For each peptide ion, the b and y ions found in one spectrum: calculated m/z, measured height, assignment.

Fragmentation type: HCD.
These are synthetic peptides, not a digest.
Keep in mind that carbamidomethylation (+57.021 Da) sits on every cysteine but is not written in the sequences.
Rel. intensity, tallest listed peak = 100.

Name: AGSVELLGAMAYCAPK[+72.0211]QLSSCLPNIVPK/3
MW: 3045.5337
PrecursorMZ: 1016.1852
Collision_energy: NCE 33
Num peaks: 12
129.07 5 b2
147.11 27 y1
216.10 9 b3
244.17 100 y2
315.17 8 b4
343.23 29 y3
444.21 6 b5
557.29 9 b6
667.41 37 y6
798.44 15 b9
826.96 15 y14^2+
929.48 17 b10

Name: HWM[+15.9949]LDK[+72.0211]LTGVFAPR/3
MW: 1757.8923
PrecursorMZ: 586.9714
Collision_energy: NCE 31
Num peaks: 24
175.12 5 y1
245.64 4 y4^2+
272.17 20 y2
295.18 2 y5^2+
324.15 17 b2
343.21 16 y3
350.15 5 b5^2+
430.75 3 y8^2+
450.21 15 b6^2+
471.18 4 b3
490.28 100 y4
506.75 2 b7^2+
557.27 1 b8^2+
584.26 15 b4
589.35 27 y5
646.37 53 y6
699.29 20 b5
747.41 53 y7
860.50 19 y8
899.41 43 b6
1012.49 5 b7
1060.61 1 y9
1113.54 2 b8
1170.56 11 b9

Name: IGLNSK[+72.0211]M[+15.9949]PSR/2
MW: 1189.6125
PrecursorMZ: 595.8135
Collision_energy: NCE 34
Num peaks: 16
171.11 50 b2
175.12 98 y1
262.15 7 y2
284.20 12 b3
343.20 10 b6^2+
359.20 100 y3
397.20 7 y6^2+
398.24 9 b4
454.22 10 y7^2+
506.24 51 y4
510.76 8 y8^2+
706.36 31 y5
793.39 80 y6
907.43 90 y7
1020.51 13 y8
1077.54 76 y9

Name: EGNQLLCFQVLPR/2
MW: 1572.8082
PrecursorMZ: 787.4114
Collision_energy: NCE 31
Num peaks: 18
175.12 35 y1
187.07 3 b2
272.17 88 y2
301.11 17 b3
385.26 48 y3
429.17 7 b4
460.24 6 y7^2+
484.32 21 y4
542.26 9 b5
612.38 17 y5
637.36 10 y10^2+
694.38 2 y11^2+
759.45 35 y6
815.37 1 b7
919.48 100 y7
1032.57 96 y8
1145.65 30 y9
1302.65 1 b11